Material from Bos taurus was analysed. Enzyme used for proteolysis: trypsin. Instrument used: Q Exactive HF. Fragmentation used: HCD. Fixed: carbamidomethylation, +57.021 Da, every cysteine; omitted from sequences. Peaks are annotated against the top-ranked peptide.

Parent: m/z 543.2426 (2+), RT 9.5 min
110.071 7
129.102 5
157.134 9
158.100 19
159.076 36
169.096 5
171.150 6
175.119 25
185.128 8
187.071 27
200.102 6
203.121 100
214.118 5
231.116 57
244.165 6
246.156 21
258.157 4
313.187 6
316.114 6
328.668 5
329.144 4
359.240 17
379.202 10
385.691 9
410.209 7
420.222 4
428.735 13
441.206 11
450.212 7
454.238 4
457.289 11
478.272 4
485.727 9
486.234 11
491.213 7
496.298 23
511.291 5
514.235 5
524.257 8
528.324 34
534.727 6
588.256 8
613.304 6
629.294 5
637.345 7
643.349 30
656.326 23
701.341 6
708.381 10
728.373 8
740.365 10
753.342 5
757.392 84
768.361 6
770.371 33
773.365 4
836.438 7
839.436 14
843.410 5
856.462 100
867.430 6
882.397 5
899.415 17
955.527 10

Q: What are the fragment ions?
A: y1 (175.12) | y2 (246.16) | y3 (359.24) | y4 (496.30) | y5 (656.33) | y5(2+) (328.67) | y6 (770.37) | y6(2+) (385.69) | y7 (899.42) | y7(2+) (450.21) | y8(2+) (485.73) | b2 (187.07) | b3 (316.11) | y6-17 (753.34) | y7-18(2+) (441.21) | a2 (159.08) | parent-17(2+) (534.73) | H immonium (110.07)

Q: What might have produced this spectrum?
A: DAENCHLAR (very high)